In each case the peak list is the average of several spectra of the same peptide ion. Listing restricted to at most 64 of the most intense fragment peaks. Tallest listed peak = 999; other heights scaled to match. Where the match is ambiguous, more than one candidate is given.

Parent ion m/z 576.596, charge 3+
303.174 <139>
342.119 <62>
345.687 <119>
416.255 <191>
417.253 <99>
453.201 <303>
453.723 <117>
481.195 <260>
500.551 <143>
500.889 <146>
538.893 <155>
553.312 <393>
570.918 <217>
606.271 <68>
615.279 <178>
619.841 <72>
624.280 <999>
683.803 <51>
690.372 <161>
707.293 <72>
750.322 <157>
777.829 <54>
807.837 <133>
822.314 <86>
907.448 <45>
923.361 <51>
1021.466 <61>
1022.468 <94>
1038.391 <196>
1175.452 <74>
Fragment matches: y2 +QR 303.174 | y3 +L 416.255 | y4 +H 553.312 | y5 +H 690.372 | y5^2 345.687 | y7^2 +TD 453.723 | y8 +D 1021.466 | y10^2 +PE 624.280 | y12^2 +DH 750.322 | y12^3 500.551 | y13^2 +D 807.837 | y13^3 538.893 | b4 481.195 | b6 +PE 707.293 | b7 +D 822.314 | b8 +T 923.361 | b9 +D 1038.391 | b10 +H 1175.452 | y10-H2O^2 615.279 | y11-H2O^2 683.803 | a4 453.201 | precursor-NH3^3 570.918 | PED internal 342.119 | y3 M+1 417.253 | y12^3 M+1 500.889
Rank 1: LDDHPEDTDHHLQR - 99%
Formula: C71H106N24O27; Bonds covered: 10 of 13; Order not fixed by the main ion series: D3-H4, P5-E6, Q13-R14

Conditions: Sample from Zea mays. Fragmentation | CID.